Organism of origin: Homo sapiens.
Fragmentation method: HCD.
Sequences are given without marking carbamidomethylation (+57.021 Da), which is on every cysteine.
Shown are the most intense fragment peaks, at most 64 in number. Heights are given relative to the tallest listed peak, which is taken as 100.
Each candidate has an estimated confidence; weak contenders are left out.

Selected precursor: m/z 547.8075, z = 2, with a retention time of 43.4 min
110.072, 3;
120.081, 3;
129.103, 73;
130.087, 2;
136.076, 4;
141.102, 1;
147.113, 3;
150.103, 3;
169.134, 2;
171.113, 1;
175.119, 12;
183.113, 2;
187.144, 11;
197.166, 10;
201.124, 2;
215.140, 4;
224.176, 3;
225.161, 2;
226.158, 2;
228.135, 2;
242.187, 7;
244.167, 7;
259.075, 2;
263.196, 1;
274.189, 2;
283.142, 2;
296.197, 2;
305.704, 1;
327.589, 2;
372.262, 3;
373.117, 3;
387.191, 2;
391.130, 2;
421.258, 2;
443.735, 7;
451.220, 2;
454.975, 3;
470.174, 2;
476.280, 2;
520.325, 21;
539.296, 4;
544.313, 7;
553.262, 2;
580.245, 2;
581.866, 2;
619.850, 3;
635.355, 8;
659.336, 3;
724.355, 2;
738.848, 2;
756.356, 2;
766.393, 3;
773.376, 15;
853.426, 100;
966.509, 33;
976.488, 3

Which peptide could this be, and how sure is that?
KISMDVFVR (99%)

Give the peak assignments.
175.12 y1
274.19 y2
421.26 y3
520.33 y4
635.36 y5
766.39 y6
853.43 y7
966.51 y8
242.19 b2
224.18 b2-H2O
225.16 b2-NH3
539.30 precursor-NH3++
183.11 internal-IS-H2O
201.12 internal-IS
120.08 immonium F

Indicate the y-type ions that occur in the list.
y1, y2, y3, y4, y5, y6, y7 and y8.

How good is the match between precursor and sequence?
Error in ppm: +4.6 (calculated m/z 547.8050).

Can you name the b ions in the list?
b2.